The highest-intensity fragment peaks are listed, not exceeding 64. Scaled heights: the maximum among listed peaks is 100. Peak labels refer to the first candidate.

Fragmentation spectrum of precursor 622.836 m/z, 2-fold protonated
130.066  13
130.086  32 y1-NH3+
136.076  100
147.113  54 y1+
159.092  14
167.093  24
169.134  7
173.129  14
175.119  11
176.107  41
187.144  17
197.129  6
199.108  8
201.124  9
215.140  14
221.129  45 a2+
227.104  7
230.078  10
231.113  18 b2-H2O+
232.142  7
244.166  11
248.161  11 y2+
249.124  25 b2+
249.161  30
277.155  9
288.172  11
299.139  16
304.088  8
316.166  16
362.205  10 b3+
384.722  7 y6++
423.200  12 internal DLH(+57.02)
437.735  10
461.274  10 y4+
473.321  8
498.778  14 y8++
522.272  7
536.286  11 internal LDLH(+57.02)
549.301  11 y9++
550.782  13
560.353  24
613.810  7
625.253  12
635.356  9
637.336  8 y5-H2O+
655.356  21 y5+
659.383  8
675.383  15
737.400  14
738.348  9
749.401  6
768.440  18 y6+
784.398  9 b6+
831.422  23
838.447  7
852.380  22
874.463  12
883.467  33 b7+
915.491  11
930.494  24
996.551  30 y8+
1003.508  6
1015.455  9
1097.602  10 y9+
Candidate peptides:
- FTLDLH(+57.02)VNTK (prob. 90%)
Modifications: carbamidomethylation on H6
Formula: C56H89N15O17
Intensity explained: 37%
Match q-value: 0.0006

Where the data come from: Sample origin: Bombyx mori. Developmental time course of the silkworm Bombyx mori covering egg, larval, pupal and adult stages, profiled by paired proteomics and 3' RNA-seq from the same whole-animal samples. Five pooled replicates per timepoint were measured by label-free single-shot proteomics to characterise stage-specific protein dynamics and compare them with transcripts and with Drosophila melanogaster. Conditions of this sample: material: whole animal; time: egg, freshly laid (white); stage: egg. The digesting enzyme was trypsin. Fragmentation was carried out by HCD, with Orbitrap Exploris 480 as the instrument.